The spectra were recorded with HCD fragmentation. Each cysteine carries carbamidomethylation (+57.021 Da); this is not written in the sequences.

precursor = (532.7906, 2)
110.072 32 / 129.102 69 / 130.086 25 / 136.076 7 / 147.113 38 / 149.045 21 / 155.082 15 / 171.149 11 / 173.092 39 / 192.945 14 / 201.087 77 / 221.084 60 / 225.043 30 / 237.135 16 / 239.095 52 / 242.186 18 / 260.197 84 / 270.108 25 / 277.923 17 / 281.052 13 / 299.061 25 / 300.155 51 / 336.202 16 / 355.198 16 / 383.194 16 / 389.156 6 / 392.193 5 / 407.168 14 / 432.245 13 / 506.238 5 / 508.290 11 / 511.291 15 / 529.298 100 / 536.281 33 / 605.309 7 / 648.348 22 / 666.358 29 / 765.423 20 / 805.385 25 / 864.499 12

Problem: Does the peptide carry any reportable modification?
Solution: No, there is none to report.

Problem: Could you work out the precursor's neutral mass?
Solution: 1063.567 Da, found by subtracting 1.00728 from the m/z and multiplying the difference by 2.

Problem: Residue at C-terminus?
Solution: K, lysine.

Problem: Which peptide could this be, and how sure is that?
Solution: AEVVHPGDLK, very high, 99%

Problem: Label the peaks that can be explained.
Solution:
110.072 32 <H immonium> / 129.102 69 <y1-H2O> / 130.086 25 <y1-NH3> / 136.076 7 <unassigned> / 147.113 38 <y1> / 149.045 21 <unassigned> / 155.082 15 <PG internal> / 171.149 11 <unassigned> / 173.092 39 <a2> / 192.945 14 <unassigned> / 201.087 77 <b2> / 221.084 60 <unassigned> / 225.043 30 <unassigned> / 237.135 16 <VH internal> / 239.095 52 <unassigned> / 242.186 18 <y2-H2O> / 260.197 84 <y2> / 270.108 25 <PGD internal> / 277.923 17 <unassigned> / 281.052 13 <unassigned> / 299.061 25 <unassigned> / 300.155 51 <b3> / 336.202 16 <VVH internal> / 355.198 16 <unassigned> / 383.194 16 <PGDL internal> / 389.156 6 <unassigned> / 392.193 5 <unassigned> / 407.168 14 <HPGD internal> / 432.245 13 <y4> / 506.238 5 <unassigned> / 508.290 11 <a5> / 511.291 15 <y5-H2O> / 529.298 100 <y5> / 536.281 33 <b5> / 605.309 7 <unassigned> / 648.348 22 <y6-H2O> / 666.358 29 <y6> / 765.423 20 <y7> / 805.385 25 <b8> / 864.499 12 <y8>